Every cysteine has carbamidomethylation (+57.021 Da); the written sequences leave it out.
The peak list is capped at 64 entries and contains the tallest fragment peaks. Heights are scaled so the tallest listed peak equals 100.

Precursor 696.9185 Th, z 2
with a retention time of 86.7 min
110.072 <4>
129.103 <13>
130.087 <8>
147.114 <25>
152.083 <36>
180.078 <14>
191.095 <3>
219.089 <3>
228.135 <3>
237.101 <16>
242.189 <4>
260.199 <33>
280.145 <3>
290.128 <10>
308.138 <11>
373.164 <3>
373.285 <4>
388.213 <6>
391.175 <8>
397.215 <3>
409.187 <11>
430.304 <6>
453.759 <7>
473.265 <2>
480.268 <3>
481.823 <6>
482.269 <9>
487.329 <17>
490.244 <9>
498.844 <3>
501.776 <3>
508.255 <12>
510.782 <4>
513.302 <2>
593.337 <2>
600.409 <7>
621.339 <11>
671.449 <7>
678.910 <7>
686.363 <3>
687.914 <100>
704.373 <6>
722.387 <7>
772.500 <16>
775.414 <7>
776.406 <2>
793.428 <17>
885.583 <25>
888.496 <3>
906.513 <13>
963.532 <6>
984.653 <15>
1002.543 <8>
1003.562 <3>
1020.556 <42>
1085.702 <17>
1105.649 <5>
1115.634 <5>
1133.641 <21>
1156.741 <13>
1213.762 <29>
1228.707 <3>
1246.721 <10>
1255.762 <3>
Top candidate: [Acetyl]-HGATVLTALGGILK
Reliability: 99%
Modified residues: acetylation on the N-terminus
Chemical formula: C63H109N17O18
Precursor mass error: +6.3 ppm
Cleavages seen: 13 of 13
From protein: Myoglobin (MB, P02144)
Position in protein: 65-78
Taxon: Homo sapiens
Labelled peaks: 147.114 is y1, 260.199 is y2, 373.285 is y3, 430.304 is y4, 487.329 is y5, 600.409 is y6, 671.449 is y7, 772.500 is y8, 885.583 is y9, 984.653 is y10, 1085.702 is y11, 1156.741 is y12, 1213.762 is y13, 180.078 is b1, 237.101 is b2, 308.138 is b3, 409.187 is b4, 508.255 is b5, 621.339 is b6, 722.387 is b7, 793.428 is b8, 397.215 is b8++, 906.513 is b9, 453.759 is b9++, 963.532 is b10, 482.269 is b10++, 1020.556 is b11, 510.782 is b11++, 1133.641 is b12, 1246.721 is b13, 129.103 is y1-H2O, 130.087 is y1-NH3, 242.189 is y2-H2O, 219.089 is b2-H2O, 290.128 is b3-H2O, 391.175 is b4-H2O, 490.244 is b5-H2O, 704.373 is b7-H2O, 775.414 is b8-H2O, 388.213 is b8-H2O++, 888.496 is b9-H2O, 473.265 is b10-H2O++, 1002.543 is b11-H2O, 501.776 is b11-H2O++, 1115.634 is b12-H2O, 1228.707 is b13-H2O, 152.083 is a1, 280.145 is a3, 1105.649 is a12, 687.914 is precursor-H2O++, 228.135 is int(LGG), 110.072 is imm. H

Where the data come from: Taxon: Homo sapiens. The digestion used trypsin. Peptide fragmentation: HCD.